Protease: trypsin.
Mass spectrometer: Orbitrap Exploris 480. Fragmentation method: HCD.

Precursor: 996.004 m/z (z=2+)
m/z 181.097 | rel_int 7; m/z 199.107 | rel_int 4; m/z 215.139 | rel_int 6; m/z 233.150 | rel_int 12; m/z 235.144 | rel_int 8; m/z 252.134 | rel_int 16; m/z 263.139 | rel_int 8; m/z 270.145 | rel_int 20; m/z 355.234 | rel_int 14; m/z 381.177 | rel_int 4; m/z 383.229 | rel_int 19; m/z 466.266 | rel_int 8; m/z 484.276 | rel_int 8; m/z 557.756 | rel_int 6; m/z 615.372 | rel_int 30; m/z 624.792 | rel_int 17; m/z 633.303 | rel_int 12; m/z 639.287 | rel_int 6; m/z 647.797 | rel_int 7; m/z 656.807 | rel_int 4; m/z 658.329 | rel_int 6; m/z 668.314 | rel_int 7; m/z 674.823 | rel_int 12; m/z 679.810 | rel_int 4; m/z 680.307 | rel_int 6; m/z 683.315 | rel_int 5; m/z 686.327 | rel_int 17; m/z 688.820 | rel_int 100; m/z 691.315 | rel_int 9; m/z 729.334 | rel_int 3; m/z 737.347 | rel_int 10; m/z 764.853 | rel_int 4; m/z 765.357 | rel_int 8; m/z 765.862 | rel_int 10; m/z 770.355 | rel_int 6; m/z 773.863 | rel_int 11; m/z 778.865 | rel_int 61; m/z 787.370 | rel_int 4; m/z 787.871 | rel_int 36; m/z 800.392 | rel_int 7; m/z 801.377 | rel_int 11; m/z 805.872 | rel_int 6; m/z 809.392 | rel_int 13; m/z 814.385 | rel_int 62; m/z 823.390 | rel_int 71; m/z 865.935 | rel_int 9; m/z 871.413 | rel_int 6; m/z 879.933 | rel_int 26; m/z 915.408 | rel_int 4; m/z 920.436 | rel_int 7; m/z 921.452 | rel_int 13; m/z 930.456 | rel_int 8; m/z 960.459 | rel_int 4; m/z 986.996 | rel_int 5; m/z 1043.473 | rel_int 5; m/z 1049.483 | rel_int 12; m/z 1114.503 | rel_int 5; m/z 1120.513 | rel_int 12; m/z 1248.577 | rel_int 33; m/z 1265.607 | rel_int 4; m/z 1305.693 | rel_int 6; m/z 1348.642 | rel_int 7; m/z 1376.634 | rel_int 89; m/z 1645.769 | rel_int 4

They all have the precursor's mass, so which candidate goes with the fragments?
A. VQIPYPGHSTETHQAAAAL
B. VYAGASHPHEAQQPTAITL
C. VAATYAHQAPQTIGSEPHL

B. How many b and y ions does each candidate match? 1 for A, 17 for B and 1 for C.

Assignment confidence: near certain, 99%
Ion assignments:
233.150 y2
615.372 y6
263.139 b2
686.327 b7
920.436 b9
1049.483 b10
1120.513 b11
1248.577 b12
624.792 b12 2+
1376.634 b13
688.820 b13 2+
737.347 b14 2+
787.871 b15 2+
1645.769 b16
823.390 b16 2+
879.933 b17 2+
930.456 b18 2+
215.139 y2-H2O
668.314 b7-H2O
679.810 b13-H2O 2+
680.307 b13-NH3 2+
778.865 b15-H2O 2+
814.385 b16-H2O 2+
871.413 b17-NH3 2+
921.452 b18-H2O 2+
235.144 a2
658.329 a7
1348.642 a13
986.996 parent-H2O 2+
181.097 int(PT-H2O)
199.107 int(PT)
252.134 int(PTA-H2O)
270.145 int(PTA)
383.229 int(PTAI)
484.276 int(PTAIT)
691.315 int(PHEAQQ)